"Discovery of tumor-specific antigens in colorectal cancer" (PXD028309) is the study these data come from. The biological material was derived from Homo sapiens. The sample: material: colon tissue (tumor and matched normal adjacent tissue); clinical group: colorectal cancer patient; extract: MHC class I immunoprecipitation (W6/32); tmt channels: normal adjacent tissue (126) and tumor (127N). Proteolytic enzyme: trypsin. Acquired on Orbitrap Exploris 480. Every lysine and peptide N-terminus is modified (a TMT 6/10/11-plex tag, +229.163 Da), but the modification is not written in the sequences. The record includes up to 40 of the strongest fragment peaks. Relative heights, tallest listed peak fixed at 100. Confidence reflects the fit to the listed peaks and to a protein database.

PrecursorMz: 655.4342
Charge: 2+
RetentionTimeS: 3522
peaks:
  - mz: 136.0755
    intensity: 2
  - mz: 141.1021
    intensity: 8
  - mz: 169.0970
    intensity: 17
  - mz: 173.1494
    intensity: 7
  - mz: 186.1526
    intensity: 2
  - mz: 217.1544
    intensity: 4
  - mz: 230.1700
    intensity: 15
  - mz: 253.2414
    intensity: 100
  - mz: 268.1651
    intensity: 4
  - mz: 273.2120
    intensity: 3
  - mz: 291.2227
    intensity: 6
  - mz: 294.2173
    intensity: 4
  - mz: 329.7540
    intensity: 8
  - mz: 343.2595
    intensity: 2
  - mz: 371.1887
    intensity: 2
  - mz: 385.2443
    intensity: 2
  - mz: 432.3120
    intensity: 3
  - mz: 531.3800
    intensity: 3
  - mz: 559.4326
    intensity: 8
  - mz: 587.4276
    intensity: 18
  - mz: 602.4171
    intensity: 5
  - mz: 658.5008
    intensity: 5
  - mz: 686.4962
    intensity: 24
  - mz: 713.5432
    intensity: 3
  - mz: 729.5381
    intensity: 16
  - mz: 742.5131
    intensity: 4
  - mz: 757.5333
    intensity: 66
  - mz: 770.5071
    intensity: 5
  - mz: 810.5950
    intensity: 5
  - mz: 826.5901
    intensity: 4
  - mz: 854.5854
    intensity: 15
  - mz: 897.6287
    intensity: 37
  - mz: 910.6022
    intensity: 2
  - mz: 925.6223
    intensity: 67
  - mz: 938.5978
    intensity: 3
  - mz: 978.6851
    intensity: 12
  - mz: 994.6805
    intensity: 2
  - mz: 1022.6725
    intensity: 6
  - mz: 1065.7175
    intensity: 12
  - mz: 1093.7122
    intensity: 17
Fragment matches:
- b5, 925.6223
- b3, 757.5333
- a5, 897.6287
- b2, 686.4962
- b1, 587.4276
- int AP, 169.0970
- b7, 1093.7122
- a3, 729.5381
- whole tag, 230.1700
- b4, 854.5854
- a7, 1065.7175
- a1, 559.4326
- int AP-CO, 141.1021
- b6, 1022.6725
- a2, 658.5008
- int VAP, 268.1651
- a4, 826.5901
- y2, 217.1544
- y4, 385.2443
- a6, 994.6805
Best hit: KVAPAPAVV (confidence 99%)
Chemical formula: C56[13C]8H110N12[15N]2O14 | Mass error: +0.3 ppm | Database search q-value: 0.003 | Organism: Homo sapiens | Observed mass: 1308.854 Da